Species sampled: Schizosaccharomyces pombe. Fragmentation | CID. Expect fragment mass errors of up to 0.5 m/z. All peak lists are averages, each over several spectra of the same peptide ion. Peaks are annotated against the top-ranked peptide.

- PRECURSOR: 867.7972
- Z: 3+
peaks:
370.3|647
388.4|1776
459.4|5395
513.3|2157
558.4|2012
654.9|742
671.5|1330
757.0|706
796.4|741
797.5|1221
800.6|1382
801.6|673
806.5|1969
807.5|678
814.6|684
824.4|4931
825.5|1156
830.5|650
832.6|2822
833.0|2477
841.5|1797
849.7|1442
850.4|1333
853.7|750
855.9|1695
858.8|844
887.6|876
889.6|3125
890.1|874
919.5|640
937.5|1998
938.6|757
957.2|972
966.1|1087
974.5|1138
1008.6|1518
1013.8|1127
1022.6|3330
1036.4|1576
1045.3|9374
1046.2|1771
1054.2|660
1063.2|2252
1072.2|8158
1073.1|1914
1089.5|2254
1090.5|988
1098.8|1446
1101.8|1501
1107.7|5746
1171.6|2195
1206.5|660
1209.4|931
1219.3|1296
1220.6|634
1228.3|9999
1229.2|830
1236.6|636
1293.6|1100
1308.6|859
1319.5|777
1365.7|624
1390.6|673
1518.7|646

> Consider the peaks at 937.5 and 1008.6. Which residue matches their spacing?
It works out to 71.1, which fits alanine (A) (residue mass 71.0).

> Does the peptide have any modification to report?
No modification to report.

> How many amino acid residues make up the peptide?
25 amino acid residues.

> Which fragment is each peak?
y3: 388.4
y4: 459.4
y5: 558.4
y6: 671.5
y7: 800.6
y8: 887.6
y9: 974.5
y10: 1089.5
y11: 1236.6
y12: 1293.6
y15(2+): 797.5
y16(2+): 833.0
y17(2+): 889.6
y20(2+): 1045.3
y21(2+): 1101.8
y23(2+): 1209.4
b5: 513.3
b8: 824.4
b9: 937.5
b10: 1008.6
b13: 1308.6
b13(2+): 654.9
b14: 1365.7
b15(2+): 757.0
b16(2+): 814.6
b19(2+): 966.1
b20(2+): 1022.6
b21(2+): 1072.2
b22(2+): 1107.7
b23(2+): 1171.6
b24(2+): 1228.3
y3-18: 370.3
b8-18: 806.5
b9-18: 919.5
b12-17: 1220.6
b19-18(2+): 957.2
b20-18(2+): 1013.8
b21-18(2+): 1063.2
b22-18(2+): 1098.8
b24-18(2+): 1219.3
a8: 796.4
y7 isotope: 801.6
b8 isotope: 825.5
b9 isotope: 938.6
y10 isotope: 1090.5

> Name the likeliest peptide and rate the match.
ALSQLPTILADNAGFDSSELVAQLK (prob. 99%)

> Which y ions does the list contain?
y3, y4, y5, y6, y7, y8, y9, y10, y11, y12, y15, y16, y17, y20, y21 and y23.